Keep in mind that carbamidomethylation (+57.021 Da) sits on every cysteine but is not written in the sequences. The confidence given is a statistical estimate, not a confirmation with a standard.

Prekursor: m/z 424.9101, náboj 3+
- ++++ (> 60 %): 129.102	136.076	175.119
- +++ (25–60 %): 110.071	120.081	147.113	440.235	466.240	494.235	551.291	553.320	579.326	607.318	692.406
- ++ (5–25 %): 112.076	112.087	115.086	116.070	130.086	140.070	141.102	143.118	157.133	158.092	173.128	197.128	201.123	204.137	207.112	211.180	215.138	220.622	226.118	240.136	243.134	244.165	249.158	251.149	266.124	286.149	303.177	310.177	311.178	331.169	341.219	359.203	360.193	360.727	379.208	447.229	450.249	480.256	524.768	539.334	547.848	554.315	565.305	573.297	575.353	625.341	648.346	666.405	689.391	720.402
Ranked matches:
* RSSYLLIHQR, 0.99
Formula: C56H93N19O15 | Monoisotopic mass: 1271.7099 Da | Precursor mass error: -1.1 ppm | Explained intensity: 46% | Precursor neutral mass: 1271.708 Da | Order taken from the database: R1-S3
Fragment ions: 110.07 imm H, 112.09 imm R-NH3, 136.08 imm Y, 158.09 y1-NH3, 175.12 y1, 220.62 y3²⁺, 286.15 y2-NH3, 303.18 y2, 331.17 b3, 379.21 internal-IHQ, 440.24 y3, 466.24 a4, 494.24 b4, 553.32 y4, 579.33 a5, 607.32 b5, 666.41 y5, 692.41 a6, 720.40 b6

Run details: Experimental condition: run type: standard. Which fragmentation method? HCD. The peptides are synthetic standards.